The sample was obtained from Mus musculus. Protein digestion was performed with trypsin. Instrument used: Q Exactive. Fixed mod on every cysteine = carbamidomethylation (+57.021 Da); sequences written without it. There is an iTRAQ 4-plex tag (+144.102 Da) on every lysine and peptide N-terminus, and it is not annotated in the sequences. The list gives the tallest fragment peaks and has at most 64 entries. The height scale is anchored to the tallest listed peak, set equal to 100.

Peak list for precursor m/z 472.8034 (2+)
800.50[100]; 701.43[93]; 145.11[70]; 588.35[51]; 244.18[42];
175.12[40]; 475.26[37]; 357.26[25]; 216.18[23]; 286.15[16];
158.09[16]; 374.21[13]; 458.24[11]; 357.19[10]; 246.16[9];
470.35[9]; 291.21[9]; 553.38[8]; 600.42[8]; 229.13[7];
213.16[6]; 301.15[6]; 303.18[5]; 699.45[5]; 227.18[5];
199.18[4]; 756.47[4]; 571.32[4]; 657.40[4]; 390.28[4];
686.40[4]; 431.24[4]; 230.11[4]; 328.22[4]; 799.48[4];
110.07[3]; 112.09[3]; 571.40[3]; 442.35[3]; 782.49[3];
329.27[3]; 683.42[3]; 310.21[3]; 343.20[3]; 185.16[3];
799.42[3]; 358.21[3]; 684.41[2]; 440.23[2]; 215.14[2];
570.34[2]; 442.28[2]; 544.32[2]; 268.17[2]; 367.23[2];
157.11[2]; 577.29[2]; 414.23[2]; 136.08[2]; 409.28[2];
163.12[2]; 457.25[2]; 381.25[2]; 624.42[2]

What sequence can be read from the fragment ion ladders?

A neutral mass of 943.592 Da follows from the precursor at m/z 472.8034 with charge 2+.

Reading from the C-terminal end, the y series starts at water plus a proton (19.018):
y1 175.12: +156.10 = R
y2 246.16: +71.04 = A
y3 303.18: +57.02 = G
y4 374.21: +71.03 = A
y5 475.26: +101.05 = T
y6 588.35: +113.09 = L/I
y7 701.43: +113.08 = L/I
Last y ion to MH+: 243.17 = V with the terminal +144.10

b ions in order from the N-terminus, measured from a proton (1.007):
b1 244.18: +243.17 = V with the terminal +144.10
b2 357.26: +113.08 = L/I
b3 470.35: +113.09 = L/I
b4 571.40: +101.05 = T
b ion 699.45: +128.05 = possibly Q, or A + G (order not shown)
Subtract the last b ion from the whole peptide (MH+, less water): 227.14 = possibly A + R, or L/I + N, or Q + V (order not shown)

The matching peptide is VIITAGAR; 943.594 Da is its calculated mass. The steps do not tell L from I, so the letters chosen there are not shown by the ladders.

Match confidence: 99%
Peak annotations: 112.09 (immonium R-NH3) | 145.11 (intact tag) | 157.11 (y1-H2O) | 158.09 (y1-NH3) | 175.12 (y1) | 199.18 (II-CO internal) | 215.14 (IT internal) | 216.18 (a1) | 227.18 (II internal) | 229.13 (y2-NH3) | 230.11 (TAG internal) | 244.18 (b1) | 246.16 (y2) | 286.15 (y3-NH3) | 301.15 (TAGA internal) | 303.18 (y3) | 310.21 (IIT-H2O internal) | 328.22 (IIT internal) | 329.27 (a2) | 343.20 (ITAG internal) | 357.19 (y4-NH3) | 357.26 (b2) | 374.21 (y4) | 442.35 (a3) | 457.25 (y5-H2O) | 458.24 (y5-NH3) | 470.35 (b3) | 475.26 (y5) | 553.38 (b4-H2O) | 570.34 (y6-H2O) | 571.32 (y6-NH3) | 571.40 (b4) | 588.35 (y6) | 624.42 (b5-H2O) | 683.42 (y7-H2O) | 684.41 (y7-NH3) | 699.45 (b6) | 701.43 (y7)